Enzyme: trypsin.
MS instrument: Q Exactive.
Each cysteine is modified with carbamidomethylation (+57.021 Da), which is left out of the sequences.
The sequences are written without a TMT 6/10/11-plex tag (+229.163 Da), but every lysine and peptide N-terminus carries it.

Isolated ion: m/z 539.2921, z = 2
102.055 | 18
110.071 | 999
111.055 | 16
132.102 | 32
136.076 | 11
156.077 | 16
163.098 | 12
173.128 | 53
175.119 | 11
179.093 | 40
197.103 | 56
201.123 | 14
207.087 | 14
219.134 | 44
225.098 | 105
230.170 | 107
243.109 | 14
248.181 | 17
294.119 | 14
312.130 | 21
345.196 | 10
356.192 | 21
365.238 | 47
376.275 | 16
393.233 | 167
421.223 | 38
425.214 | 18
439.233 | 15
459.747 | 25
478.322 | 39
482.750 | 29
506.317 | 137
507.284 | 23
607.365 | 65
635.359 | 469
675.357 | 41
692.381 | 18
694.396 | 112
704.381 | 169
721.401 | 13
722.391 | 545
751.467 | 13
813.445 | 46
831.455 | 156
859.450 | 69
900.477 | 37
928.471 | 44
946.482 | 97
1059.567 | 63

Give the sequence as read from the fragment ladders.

The precursor is at m/z 539.2921, its charge is 2+, and its neutral mass is 1076.570 Da.

y series | from C-terminus | start H2O + H+ (19.018):
y1 132.102: +113.084 = L/I
y2 219.134: +87.032 = S
y3 356.192: +137.058 = H
Spacing between the final y ion and MH+: 721.38 = residues not identified by this step

b ladder from the N-terminus, baseline proton = 1.007:
b1 393.233: +392.226 = Y with the terminal +229.16
b2 506.317: +113.084 = L/I
b3 635.359: +129.042 = E
b4 722.391: +87.032 = S
b5 859.450: +137.059 = H
b6 946.482: +87.032 = S
The last b ion falls 113.08 short of MH+ minus water, which corresponds to L/I

We match the spectrum to YIESHSI, calculated mass 1076.571 Da. The mass differences alone cannot distinguish L from I.

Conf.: confident
Ion assignments: imm E (102.06), imm H (110.07), y1 (132.10), imm Y (136.08), int(SH-CO) (197.10), y2-H2O (201.12), int(SH-H2O) (207.09), y2 (219.13), int(SH) (225.10), intact tag (230.17), int(SHS-H2O) (294.12), int(SHS) (312.13), y3 (356.19), a1 (365.24), b1 (393.23), b5-H2O++ (421.22), y4-H2O (425.21), a2 (478.32), b2 (506.32), a3 (607.37), b3 (635.36), a4 (694.40), b4-H2O (704.38), b4 (722.39), a5 (831.46), b5 (859.45), b6-H2O (928.47), b6 (946.48)